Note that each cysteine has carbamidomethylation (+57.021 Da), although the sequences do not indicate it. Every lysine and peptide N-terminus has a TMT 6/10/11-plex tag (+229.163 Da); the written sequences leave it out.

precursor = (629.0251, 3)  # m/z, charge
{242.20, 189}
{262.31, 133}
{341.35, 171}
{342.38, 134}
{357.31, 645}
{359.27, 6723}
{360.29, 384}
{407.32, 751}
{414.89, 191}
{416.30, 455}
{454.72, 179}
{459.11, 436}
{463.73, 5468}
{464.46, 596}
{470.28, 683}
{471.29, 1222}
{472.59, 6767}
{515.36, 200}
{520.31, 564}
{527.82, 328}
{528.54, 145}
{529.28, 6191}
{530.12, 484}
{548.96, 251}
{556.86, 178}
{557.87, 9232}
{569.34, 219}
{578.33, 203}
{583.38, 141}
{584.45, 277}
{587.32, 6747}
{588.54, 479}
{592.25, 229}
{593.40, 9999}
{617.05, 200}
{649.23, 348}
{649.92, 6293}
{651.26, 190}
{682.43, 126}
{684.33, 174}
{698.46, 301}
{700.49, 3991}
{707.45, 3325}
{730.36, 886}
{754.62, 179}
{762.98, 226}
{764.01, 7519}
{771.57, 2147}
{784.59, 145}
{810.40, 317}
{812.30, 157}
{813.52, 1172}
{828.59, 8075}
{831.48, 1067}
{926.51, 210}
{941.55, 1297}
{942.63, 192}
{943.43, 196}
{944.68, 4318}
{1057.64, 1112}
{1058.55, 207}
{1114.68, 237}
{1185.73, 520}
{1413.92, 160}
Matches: {"TQN(+0.98)GVTIIGAIDLPSR": "90%", "TQ(+0.98)NGVTIIGAIDLPSR": "5%"}
Too few site-determining ions to place the modification firmly.
Mods: deamidation on N3
Elemental formula: C79[13C]4H142N21[15N]O27
Calculated mass: 1884.0519 Da
Share of listed intensity explained: 86%
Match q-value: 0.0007
Protein match: NAD(P) transhydrogenase, mitochondrial (PAPYR_8461, B0F474)
Fragment annotation (first sequence): y(3) (359.27) | y(4) (472.59) | y(5) (587.32) | y(6) (700.49) | y(7) (771.57) | y(8) (828.59) | y(9) (941.55) | y(9)++ (471.29) | y(10)++ (527.82) | y(11)++ (578.33) | b(5) (730.36) | b(6) (831.48) | b(7) (944.68) | b(8) (1057.64) | b(8)++ (529.28) | b(9) (1114.68) | b(9)++ (557.87) | b(10) (1185.73) | b(10)++ (593.40) | b(11)++ (649.92) | b(12) (1413.92) | b(12)++ (707.45) | b(13)++ (764.01) | b(6)-H2O (813.52) | b(7)-H2O (926.51) | b(8)-H2O++ (520.31) | b(9)-H2O++ (548.96) | b(10)-H2O++ (584.45) | b(12)-H2O++ (698.46) | y(3) M+1 (360.29) | y(9) M+1 (942.63) | b(8) M+1 (1058.55)

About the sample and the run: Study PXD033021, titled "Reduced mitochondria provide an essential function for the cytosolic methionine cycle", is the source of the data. Source organism: Paratrimastix pyriformis. Recorded for this sample: material: cells; tmt channels: differential centrifugation subcellular fractions (LOPIT). The proteins underwent trypsin digestion. Recorded with CID fragmentation (instrument: Orbitrap Fusion). Fragment m/z values are accurate only to about 0.5.